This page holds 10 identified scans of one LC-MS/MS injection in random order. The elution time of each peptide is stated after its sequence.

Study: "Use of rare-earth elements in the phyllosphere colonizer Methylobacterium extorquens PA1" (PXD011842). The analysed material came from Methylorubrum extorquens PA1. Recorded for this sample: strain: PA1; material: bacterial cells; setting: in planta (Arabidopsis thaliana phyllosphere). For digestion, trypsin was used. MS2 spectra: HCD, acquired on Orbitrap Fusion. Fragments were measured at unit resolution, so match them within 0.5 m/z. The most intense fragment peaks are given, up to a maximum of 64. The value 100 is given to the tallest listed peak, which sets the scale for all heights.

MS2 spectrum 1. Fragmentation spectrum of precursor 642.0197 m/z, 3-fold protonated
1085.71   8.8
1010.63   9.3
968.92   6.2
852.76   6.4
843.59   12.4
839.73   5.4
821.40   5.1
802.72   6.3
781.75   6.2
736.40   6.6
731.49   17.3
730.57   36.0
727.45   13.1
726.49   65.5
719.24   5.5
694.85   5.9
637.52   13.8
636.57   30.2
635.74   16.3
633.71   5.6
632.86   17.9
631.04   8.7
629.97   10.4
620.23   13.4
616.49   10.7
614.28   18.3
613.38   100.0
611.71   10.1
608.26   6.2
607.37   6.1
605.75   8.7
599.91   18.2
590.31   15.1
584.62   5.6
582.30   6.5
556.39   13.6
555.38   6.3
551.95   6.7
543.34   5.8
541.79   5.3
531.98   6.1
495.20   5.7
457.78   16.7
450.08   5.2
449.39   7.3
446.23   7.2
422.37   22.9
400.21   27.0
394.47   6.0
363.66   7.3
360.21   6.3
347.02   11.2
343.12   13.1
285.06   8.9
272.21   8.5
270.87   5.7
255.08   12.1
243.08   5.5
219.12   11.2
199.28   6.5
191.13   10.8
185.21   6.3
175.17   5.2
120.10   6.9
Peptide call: M[+15.9949]AQVLGNLAGNLIGGVGAPR
Reliability: 99%
Labelled peaks:
- y7, 613.38
- y8, 726.49
- b7, 730.57
- y4, 400.21
- b8^2, 422.37
- y7 iso1, 614.28
- b12^2, 599.91
- b7 iso1, 731.49
- y6, 556.39
- y8 iso1, 727.45
- y3, 343.12
- b8, 843.59
- b2, 219.12
- b3, 347.02
- a2, 191.13
- b6, 616.49
- y11, 1010.63
- b11, 1085.71
- y2, 272.21
- b4, 446.23
- a1, 120.10
- b11^2, 543.34
- y9, 839.73
- y1, 175.17
RT: 81.5 min

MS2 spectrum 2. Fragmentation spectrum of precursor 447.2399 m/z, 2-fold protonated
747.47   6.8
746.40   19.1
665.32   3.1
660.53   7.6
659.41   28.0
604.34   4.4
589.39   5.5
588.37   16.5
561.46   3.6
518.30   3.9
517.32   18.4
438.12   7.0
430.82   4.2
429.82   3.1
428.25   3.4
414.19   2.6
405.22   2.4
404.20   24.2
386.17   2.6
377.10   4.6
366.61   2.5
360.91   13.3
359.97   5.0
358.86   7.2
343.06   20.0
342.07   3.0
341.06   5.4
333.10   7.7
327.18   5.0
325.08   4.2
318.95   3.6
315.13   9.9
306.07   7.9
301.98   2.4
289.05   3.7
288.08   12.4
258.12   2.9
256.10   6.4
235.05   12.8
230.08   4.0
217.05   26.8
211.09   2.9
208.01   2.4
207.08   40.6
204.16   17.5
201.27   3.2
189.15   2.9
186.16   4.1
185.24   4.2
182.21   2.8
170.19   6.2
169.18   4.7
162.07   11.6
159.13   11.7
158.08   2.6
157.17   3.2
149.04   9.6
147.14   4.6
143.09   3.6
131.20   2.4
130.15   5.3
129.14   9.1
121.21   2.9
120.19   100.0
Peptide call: FSAAIAEGK
Reliability: 99%
Labelled peaks:
- a2, 207.08
- y7, 659.41
- b2-H2O, 217.05
- y4, 404.20
- y8, 746.40
- y5, 517.32
- y2, 204.16
- y6, 588.37
- b2, 235.05
- b3-H2O, 288.08
- y3-H2O, 315.13
- y1-H2O, 129.14
- b3, 306.07
- y3, 333.10
- y7 iso1, 660.53
- y6 iso1, 589.39
- y1, 147.14
- b4, 377.10
- y5 iso1, 518.30
- y4-H2O, 386.17
- y4 iso1, 405.22
RT: 30.8 min

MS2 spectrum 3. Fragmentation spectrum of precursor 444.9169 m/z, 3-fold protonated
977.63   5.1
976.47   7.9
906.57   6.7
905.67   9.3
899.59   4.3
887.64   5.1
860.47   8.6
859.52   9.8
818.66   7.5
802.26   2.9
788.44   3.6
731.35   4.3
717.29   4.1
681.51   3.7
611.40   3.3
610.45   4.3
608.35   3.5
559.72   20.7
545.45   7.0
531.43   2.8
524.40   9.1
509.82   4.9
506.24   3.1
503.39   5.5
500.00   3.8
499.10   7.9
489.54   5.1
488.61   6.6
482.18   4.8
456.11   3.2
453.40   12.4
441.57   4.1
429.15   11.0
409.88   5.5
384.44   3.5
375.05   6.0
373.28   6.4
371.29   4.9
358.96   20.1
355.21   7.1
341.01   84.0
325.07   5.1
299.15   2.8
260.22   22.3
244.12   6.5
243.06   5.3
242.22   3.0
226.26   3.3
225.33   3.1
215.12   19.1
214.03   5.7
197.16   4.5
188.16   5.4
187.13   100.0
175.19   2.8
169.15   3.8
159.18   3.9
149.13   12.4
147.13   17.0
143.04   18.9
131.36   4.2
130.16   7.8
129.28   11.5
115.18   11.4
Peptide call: TLAAASSLDKDLK
Reliability: 99%
Labelled peaks:
- a2, 187.13
- y2, 260.22
- y11^2, 559.72
- b2, 215.12
- y1, 147.13
- y8^2, 453.40
- y8, 905.67
- y10^2, 524.40
- y9, 976.47
- y8 iso1, 906.57
- y4, 503.39
- y7^2, 409.88
- y9 iso1, 977.63
- b2-H2O, 197.16
- y6, 731.35
- y2-H2O, 242.22
RT: 37.3 min

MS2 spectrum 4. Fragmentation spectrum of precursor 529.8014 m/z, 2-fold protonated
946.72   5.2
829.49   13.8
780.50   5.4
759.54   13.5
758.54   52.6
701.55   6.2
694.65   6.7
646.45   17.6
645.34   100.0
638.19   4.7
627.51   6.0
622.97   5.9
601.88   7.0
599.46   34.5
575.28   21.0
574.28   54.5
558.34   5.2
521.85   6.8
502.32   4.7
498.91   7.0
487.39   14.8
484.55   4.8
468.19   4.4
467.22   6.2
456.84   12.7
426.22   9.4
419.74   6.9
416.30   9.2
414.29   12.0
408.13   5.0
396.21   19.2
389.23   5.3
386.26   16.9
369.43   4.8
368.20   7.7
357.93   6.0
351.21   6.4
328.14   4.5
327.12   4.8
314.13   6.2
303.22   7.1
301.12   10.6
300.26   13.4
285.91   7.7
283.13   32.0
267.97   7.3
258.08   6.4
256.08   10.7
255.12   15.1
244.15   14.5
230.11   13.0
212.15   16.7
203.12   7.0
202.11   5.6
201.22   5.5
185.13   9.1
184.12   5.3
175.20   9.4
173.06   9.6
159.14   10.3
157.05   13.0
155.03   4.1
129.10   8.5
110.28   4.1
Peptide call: AGTALASAIQR
Reliability: 99%
Labelled peaks:
- y6, 645.34
- y5, 574.28
- y7, 758.54
- b4-H2O, 283.13
- y5 iso1, 575.28
- b5-H2O, 396.21
- y6 iso1, 646.45
- a5, 386.26
- b3-H2O, 212.15
- y4, 487.39
- y8, 829.49
- y7 iso1, 759.54
- y1-H2O, 157.05
- b3, 230.11
- y9-H2O^2, 456.84
- b5, 414.29
- b4, 301.12
- y1, 175.20
- y3, 416.30
- b2, 129.10
- y2, 303.22
- b6-H2O, 467.22
- a3, 202.11
RT: 34.7 min

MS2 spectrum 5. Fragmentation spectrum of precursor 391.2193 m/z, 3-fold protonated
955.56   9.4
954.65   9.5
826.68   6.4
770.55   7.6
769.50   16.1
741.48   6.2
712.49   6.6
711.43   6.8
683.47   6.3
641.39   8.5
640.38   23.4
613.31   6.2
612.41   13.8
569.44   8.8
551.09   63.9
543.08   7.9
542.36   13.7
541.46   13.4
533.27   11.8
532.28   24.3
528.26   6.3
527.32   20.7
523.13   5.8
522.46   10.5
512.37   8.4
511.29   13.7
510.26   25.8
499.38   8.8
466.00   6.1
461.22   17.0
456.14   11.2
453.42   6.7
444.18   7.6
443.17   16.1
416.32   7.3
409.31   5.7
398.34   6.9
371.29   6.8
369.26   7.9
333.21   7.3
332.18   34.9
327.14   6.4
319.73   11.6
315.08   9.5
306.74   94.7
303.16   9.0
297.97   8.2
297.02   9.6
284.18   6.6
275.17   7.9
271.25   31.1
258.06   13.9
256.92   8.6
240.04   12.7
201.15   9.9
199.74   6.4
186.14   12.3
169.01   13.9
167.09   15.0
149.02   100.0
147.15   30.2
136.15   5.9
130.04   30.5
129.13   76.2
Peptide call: AGLRELAEGQK
Reliability: 99%
Labelled peaks:
- b2 or y1-H2O, 129.13
- y10^2, 551.09
- y3, 332.18
- y1, 147.15
- b5-NH3, 510.26
- y5, 532.28
- b6, 640.38
- b5, 527.32
- y4, 461.22
- y4-H2O, 443.17
- y9^2, 522.46
- b6 iso1, 641.39
- y2, 275.17
- b4, 398.34
- b7, 711.43
- b4^2, 199.74
- b5 iso1, 528.26
- y8^2, 466.00
RT: 24.5 min

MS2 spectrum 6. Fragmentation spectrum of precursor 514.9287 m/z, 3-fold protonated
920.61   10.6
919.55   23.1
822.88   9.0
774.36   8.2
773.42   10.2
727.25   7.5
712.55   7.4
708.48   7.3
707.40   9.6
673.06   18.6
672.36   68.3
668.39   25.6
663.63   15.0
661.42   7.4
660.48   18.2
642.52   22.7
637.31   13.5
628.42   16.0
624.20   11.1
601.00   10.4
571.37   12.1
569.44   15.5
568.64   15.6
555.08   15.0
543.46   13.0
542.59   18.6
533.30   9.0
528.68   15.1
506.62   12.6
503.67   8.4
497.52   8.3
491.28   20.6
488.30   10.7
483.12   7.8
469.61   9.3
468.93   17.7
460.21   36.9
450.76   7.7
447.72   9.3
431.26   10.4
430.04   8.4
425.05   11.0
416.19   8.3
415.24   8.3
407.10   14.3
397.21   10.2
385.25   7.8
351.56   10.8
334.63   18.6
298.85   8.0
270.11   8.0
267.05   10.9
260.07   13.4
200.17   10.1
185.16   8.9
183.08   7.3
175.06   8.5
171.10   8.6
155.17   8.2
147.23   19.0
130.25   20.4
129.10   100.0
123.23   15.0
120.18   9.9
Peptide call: AKGTEHPDYHFIK
Reliability: 99%
Labelled peaks:
- y1-H2O or b3^2, 129.10
- y11^2, 672.36
- y7^2, 460.21
- y7, 919.55
- b11^2, 642.52
- b9-H2O^2 or y12^3, 491.28
- y1, 147.23
- y8^2, 528.68
- y3, 407.10
- y2, 260.07
- b6, 624.20
- y7 iso1, 920.61
- b2, 200.17
- imm F, 120.18
- y5, 707.40
- y12-H2O^2, 727.25
- b2-NH3, 183.08
RT: 20.2 min

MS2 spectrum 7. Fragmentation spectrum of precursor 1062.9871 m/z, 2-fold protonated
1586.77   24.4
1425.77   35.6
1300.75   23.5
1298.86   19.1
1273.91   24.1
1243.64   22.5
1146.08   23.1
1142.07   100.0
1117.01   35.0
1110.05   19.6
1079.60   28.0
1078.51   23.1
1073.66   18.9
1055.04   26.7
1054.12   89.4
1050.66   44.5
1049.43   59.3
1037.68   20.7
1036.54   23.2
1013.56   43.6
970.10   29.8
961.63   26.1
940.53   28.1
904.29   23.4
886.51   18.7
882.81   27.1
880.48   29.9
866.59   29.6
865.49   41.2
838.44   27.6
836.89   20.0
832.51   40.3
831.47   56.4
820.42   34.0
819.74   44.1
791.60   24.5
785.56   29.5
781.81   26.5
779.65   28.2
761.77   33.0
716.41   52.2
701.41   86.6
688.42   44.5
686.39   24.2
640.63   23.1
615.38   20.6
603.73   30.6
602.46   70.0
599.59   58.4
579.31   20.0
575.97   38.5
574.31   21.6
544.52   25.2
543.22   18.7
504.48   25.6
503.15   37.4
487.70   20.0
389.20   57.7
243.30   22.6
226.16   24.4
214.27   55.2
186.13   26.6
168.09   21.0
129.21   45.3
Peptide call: VSNKDGDDSEVDYVVNAGNK
Reliability: 99%
Labelled peaks:
- precursor-H2O^2, 1054.12
- y7, 701.41
- y6, 602.46
- y4, 389.20
- b8, 831.47
- b7, 716.41
- y1-H2O, 129.21
- a7, 688.42
- y19^2, 1013.56
- y5, 503.15
- y18^2, 970.10
- b5, 544.52
- y15^2, 791.60
- y10, 1078.51
- b12-H2O, 1243.64
RT: 39.4 min

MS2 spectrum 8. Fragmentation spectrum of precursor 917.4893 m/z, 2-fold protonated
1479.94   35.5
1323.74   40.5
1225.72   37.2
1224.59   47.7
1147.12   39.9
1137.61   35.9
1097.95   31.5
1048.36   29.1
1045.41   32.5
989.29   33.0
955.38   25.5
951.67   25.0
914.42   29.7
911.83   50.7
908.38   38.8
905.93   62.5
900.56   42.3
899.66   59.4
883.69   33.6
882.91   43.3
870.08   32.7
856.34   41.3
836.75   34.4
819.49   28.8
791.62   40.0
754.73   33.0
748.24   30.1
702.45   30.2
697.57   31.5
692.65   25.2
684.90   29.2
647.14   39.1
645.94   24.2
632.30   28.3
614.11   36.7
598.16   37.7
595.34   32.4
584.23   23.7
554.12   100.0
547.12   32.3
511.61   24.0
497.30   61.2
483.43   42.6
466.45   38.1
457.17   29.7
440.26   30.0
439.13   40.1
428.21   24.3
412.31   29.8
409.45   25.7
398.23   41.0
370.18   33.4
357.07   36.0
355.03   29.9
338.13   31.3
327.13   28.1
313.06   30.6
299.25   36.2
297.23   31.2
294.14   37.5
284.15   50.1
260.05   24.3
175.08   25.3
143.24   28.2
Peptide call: GIIAGVVSGGDAALVDYTR
Reliability: 99%
Labelled peaks:
- y4, 554.12
- b3, 284.15
- y12, 1224.59
- y13, 1323.74
- y3, 439.13
- y12 iso1, 1225.72
- y11, 1137.61
- y15, 1479.94
- b8, 697.57
- b4, 355.03
- b5, 412.31
- y7-H2O, 819.49
- a2, 143.24
- a4, 327.13
- y1, 175.08
RT: 79.7 min

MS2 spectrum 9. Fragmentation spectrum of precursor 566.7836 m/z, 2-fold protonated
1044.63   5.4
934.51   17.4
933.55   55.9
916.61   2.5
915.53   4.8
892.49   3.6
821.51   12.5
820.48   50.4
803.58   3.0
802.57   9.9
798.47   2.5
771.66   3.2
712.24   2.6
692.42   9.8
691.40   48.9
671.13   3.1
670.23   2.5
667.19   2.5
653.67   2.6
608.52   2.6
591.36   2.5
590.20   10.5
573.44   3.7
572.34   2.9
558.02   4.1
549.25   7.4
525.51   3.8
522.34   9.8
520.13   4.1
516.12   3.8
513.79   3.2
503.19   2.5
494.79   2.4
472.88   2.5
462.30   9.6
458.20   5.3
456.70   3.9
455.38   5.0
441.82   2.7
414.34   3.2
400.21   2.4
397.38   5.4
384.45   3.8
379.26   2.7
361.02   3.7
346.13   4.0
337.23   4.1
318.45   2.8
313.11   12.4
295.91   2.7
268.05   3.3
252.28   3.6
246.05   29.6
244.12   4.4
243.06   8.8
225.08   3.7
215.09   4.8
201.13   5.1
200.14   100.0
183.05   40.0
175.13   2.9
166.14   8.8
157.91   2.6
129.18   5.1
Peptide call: AQIETQTDAR
Reliability: 99%
Labelled peaks:
- b2, 200.14
- y8, 933.55
- y7, 820.48
- y6, 691.40
- b2-NH3, 183.05
- y2, 246.05
- y8 iso1, 934.51
- y7 iso1, 821.51
- b3, 313.11
- y5, 590.20
- y6 iso1, 692.42
- y9-H2O^2, 522.34
- y4, 462.30
- y9-NH3, 1044.63
- y8-H2O, 915.53
- a4, 414.34
- y1, 175.13
- y5-H2O, 572.34
- y5 iso1, 591.36
- y8-H2O iso1, 916.61
RT: 14.4 min

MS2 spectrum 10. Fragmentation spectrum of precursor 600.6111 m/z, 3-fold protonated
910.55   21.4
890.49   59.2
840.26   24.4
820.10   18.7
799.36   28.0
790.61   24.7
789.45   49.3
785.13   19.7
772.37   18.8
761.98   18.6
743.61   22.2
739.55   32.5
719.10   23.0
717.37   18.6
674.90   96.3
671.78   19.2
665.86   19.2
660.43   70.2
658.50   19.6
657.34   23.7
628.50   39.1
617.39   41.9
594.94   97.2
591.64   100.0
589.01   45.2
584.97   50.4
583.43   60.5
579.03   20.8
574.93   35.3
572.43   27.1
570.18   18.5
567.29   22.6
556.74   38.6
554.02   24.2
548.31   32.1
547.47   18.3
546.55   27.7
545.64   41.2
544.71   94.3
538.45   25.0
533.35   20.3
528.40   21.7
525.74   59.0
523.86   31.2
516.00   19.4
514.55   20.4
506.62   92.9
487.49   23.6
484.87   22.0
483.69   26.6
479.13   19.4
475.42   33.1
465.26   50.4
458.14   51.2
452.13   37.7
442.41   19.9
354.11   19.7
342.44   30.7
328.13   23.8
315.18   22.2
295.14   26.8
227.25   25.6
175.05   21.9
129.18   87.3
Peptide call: [-17.0265]-QGGPEDKSKTEDSPWR
Reliability: 99%
Labelled peaks:
- precursor-H2O^3, 594.94
- y11^2, 674.90
- b10^2, 506.62
- y5, 660.43
- y7, 890.49
- y13^3, 525.74
- y3, 458.14
- y6, 789.45
- y10^2, 617.39
- b12^2, 628.50
- b5, 452.13
- y12^2, 739.55
- y6 iso1, 790.61
- b6, 567.29
- y1, 175.05
- y4-NH3, 528.40
- b9, 910.55
- b13^2, 671.78
- y6-NH3, 772.37
RT: 29.5 min